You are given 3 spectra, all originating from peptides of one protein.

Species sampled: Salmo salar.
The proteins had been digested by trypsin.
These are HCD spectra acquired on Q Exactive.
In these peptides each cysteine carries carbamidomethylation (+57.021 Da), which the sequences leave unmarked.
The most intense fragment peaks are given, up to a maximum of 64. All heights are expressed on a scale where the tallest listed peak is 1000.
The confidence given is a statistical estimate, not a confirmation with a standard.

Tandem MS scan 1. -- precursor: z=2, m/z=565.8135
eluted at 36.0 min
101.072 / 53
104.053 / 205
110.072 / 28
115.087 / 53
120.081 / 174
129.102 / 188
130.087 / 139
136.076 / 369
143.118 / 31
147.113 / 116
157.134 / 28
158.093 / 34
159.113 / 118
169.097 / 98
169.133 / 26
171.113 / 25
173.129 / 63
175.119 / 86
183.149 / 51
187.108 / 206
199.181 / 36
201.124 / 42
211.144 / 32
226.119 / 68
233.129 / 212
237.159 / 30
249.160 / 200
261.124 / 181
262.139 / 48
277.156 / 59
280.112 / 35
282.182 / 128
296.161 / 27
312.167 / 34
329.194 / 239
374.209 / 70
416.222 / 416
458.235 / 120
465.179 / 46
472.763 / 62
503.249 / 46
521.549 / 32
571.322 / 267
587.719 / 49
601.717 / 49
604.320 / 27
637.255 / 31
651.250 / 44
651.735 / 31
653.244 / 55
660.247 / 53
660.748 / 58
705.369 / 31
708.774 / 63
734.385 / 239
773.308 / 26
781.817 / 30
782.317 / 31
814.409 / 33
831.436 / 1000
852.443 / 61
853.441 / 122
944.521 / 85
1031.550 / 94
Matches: {"VSLPYLEGPR": "99%"}
Annotated peaks: {"Y immonium": 136.076, "y1-NH3": 158.093, "a2": 159.113, "b2-H2O": 169.097, "int SL-CO": 173.129, "y1": 175.119, "int LP-CO": 183.149, "b2": 187.108, "int SL": 201.124, "int LP": 211.144, "int PY-CO": 233.129, "int PY": 261.124, "y5-H2O 2+": 277.156, "b3-H2O": 282.182, "y3-NH3": 312.167, "y3": 329.194, "int LPY": 374.209, "y7 2+": 416.222, "y4": 458.235, "y8 2+": 472.763, "int PYLE": 503.249, "y5": 571.322, "y6": 734.385, "y7-NH3": 814.409, "y7": 831.436, "y8": 944.521, "y9": 1031.550}

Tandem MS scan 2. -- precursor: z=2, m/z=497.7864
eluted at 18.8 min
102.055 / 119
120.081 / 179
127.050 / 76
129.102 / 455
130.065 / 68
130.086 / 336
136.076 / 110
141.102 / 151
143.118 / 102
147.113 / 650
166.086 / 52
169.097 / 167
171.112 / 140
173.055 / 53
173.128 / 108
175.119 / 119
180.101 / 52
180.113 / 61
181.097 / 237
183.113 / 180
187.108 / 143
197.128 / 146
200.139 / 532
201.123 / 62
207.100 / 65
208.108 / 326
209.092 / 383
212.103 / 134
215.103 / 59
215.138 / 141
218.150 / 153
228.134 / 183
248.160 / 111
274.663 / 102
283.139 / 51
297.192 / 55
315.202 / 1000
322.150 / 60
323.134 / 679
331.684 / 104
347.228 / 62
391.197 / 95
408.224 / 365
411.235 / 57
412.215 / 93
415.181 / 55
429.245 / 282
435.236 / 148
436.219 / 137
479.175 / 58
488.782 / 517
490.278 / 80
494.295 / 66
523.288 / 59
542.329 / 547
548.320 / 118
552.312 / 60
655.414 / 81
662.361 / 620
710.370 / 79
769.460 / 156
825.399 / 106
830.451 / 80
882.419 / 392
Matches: {"QPNILNPAK": "99%"}
Annotated peaks: {"y1-H2O": 129.102, "y1-NH3": 130.086, "int PA-CO": 141.102, "y1": 147.113, "int PA": 169.097, "y2-H2O": 200.139, "y2-NH3": 201.123, "b2-H2O": 208.108, "b2-NH3": 209.092, "int PN": 212.103, "y2": 218.150, "int NI": 228.134, "int NPA": 283.139, "y3-H2O": 297.192, "y3": 315.202, "b3-H2O": 322.150, "b3-NH3": 323.134, "y4-H2O": 411.235, "y4-NH3": 412.215, "y4": 429.245, "b4-H2O": 435.236, "b4-NH3": 436.219, "precursor-H2O 2+": 488.782, "y5": 542.329, "b5-H2O": 548.320, "int PNILN": 552.312, "y6": 655.414, "b6-H2O": 662.361, "y7": 769.460, "b8-H2O": 830.451}
Another precursor seems to contribute: IGDSEFVTK, 2+, precursor 498.25. Ions: b2 171.112, y2 248.160, y3 347.228, y4 494.295, y6 710.370, y7 825.399, y8 882.419

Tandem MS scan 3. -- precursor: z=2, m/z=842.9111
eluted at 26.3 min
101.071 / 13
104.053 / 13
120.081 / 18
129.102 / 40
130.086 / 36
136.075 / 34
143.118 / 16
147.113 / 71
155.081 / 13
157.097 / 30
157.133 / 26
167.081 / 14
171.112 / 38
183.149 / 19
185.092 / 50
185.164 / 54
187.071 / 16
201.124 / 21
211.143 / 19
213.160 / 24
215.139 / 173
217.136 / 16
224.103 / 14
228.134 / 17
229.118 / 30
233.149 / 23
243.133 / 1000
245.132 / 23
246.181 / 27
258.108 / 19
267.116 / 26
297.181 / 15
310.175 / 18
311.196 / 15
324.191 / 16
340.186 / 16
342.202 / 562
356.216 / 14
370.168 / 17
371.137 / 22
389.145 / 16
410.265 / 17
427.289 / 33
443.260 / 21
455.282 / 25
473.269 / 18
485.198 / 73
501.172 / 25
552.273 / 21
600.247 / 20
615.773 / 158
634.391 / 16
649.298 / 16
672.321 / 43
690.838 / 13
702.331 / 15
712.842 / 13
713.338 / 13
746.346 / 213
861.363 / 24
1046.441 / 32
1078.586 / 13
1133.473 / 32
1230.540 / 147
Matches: {"LEVLPSGQDPNCEVK": "99%"}
Annotated peaks: {"Q immonium": 101.071, "y1-H2O": 129.102, "y1-NH3": 130.086, "y1": 147.113, "int PS-CO": 157.097, "int PS-H2O": 167.081, "int LP-CO": 183.149, "int PS": 185.092, "int VL-CO": 185.164, "int EV-CO": 201.124, "int LP": 211.143, "int VL": 213.160, "a2": 215.139, "int EV": 229.118, "b2": 243.133, "y2": 246.181, "b3-H2O": 324.191, "b3": 342.202, "int CEV-H2O": 371.137, "int CEV": 389.145, "a4": 427.289, "b4": 455.282, "int PSGQD": 485.198, "int PNCE": 501.172, "int PNCEV": 600.247, "y11 2+": 615.773, "y5": 649.298, "y12 2+": 672.321, "y13-H2O 2+": 712.842, "y13-NH3 2+": 713.338, "y6": 746.346, "y7": 861.363, "y9": 1046.441, "y10": 1133.473, "y11": 1230.540}

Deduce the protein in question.
Interleukin 1 receptor accessory protein (il-1racp, Q70YG5).

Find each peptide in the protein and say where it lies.
LEVLPSGQDPNCEVK (141-155), QPNILNPAK (258-266), VSLPYLEGPR (284-293).

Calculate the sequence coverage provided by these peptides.
34 of 568 residues (6%).